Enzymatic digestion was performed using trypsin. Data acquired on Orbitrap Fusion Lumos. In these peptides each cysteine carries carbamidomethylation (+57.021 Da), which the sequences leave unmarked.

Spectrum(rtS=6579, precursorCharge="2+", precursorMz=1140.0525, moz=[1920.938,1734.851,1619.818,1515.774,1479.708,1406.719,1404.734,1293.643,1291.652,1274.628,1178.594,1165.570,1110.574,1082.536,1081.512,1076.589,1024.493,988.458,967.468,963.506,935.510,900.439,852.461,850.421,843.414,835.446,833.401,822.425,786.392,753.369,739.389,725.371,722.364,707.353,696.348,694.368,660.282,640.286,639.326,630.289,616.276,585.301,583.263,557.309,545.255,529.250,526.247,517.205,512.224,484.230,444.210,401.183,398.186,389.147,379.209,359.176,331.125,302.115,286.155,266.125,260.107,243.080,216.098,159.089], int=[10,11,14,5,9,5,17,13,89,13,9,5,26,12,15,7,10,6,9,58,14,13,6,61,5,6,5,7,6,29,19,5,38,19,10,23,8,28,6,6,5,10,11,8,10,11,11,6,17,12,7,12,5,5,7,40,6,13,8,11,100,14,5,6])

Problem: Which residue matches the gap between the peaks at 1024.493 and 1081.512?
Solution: Taking the difference yields 57.019, in agreement with glycine (G), residue mass 57.021.

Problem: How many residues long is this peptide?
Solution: 19 residues in total.

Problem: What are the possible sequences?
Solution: MQVWDSQLPIGGPYHQIFY, probability 0.99

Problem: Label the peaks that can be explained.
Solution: 159.089: W immonium | 216.098: int. SQ | 243.080: b2-NH3 | 260.107: b2 | 266.125: int. HQ | 286.155: int. VW | 302.115: int. WD | 331.125: int. DSQ | 359.176: b3 | 379.209: int. HQI | 389.147: int. WDS | 398.186: int. PYH | 401.183: int. VWD | 444.210: int. DSQL | 517.205: int. WDSQ | 545.255: b4 | 585.301: int. PIGGPY | 639.326: int. PYHQI | 660.282: b5 | 707.353: y5 | 786.392: int. PYHQIF | 967.468: y7 | 988.458: b8 | 1024.493: y8 | 1081.512: y9 | 1274.628: y11-NH3 | 1291.652: y11 | 1404.734: y12 | 1515.774: y13-NH3 | 1619.818: y14 | 1734.851: y15 | 1920.938: y16

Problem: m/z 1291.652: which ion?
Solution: m/z 1291.652: y11, the last 11 residues (PIGGPYHQIFY), charge 1+.

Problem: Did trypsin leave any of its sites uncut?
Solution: The peptide contains none.

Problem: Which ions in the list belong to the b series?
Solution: b2, b3, b4, b5 and b8.

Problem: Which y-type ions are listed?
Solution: y5, y7, y8, y9, y11, y12, y14, y15 and y16.